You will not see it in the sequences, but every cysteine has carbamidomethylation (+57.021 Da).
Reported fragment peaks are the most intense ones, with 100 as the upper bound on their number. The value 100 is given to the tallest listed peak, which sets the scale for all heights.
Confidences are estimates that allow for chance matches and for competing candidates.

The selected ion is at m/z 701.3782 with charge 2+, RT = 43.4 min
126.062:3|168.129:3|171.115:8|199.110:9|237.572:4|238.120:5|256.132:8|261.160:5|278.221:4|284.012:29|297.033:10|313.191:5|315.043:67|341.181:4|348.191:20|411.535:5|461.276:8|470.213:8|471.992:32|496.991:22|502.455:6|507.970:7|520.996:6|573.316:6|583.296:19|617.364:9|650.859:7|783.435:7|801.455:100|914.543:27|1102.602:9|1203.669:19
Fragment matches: [(261.160, "y3"), (348.191, "y4"), (461.276, "y5"), (617.364, "y7"), (801.455, "y9"), (914.543, "y10"), (1102.602, "y12"), (650.859, "y14^2+"), (199.110, "b2"), (470.213, "b5-18"), (583.296, "b6-18"), (171.115, "a2"), (238.120, "int PTG-18"), (256.132, "int PTG")]
First choice: TPTGMLPSGVLSGGK (confident)
Chemical formula: C60H104N16O20S
Calculated monoisotopic mass: 1400.7334 Da
Precursor mass error: +6.1 ppm
Intensity explained: 50%
Bonds covered: 9 of 14
Precursor neutral mass: 1400.742 Da
Residues whose order the peaks leave open: G4-M5, P7-S8, G9-V10, G13-K15

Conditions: Source organism: Homo sapiens. Fragment ions were generated by HCD.